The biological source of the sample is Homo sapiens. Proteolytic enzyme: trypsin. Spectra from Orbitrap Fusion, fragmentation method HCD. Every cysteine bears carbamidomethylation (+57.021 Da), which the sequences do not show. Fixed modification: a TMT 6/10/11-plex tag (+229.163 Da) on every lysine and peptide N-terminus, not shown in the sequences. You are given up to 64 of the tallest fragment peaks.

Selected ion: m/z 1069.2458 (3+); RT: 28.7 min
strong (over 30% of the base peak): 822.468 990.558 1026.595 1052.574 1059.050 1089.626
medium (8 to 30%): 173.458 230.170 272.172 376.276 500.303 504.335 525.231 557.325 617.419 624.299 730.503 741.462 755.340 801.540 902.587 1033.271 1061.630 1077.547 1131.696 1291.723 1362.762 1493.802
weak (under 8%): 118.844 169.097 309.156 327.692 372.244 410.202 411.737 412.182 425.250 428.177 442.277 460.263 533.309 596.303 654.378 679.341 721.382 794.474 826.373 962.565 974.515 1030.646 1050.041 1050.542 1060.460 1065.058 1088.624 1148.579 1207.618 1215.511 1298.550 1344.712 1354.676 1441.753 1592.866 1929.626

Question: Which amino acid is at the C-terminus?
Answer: That is lysine (K).

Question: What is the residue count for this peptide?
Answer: Residue count: 27.

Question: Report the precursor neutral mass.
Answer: 3204.716 Da, calculated as (m/z − 1.00728) × 3.

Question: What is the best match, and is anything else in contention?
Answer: AAQGPPAPAVPPNTDVMACTQTALLQK (99%)

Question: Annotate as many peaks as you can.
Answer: 169.097: int(PA) | 230.170: intact tag | 309.156: int(PPN) | 372.244: b2+ | 376.276: y1+ | 410.202: int(PPNT) | 428.177: int(PNTD) | 500.303: b3+ | 504.335: y2+ | 525.231: int(PPNTD) | 533.309: int(PPAPAV) | 557.325: b4+ | 617.419: y3+ | 624.299: int(PPNTDV) | 654.378: b5+ | 730.503: y4+ | 794.474: a7+ | 801.540: y5+ | 822.468: b7+ | 902.587: y6+ | 962.565: a9+ | 990.558: b9+ | 1030.646: y7+ | 1050.041: y17-H2O++ | 1050.542: y17-NH3++ | 1059.050: y17++ | 1061.630: a10+ | 1089.626: b10+ | 1131.696: y8+ | 1291.723: y9+ | 1344.712: y24-H2O++ | 1362.762: y10+ | 1493.802: y11+ | 1592.866: y12+
Likely co-fragmented peptide: SFVEAAGTTNFPANEPPVAPDESCLK (3+), giving 1077.547: y7+ | 1148.579: y8+ | 1207.618: b10+ | 1354.676: b11+ | 1441.753: y11+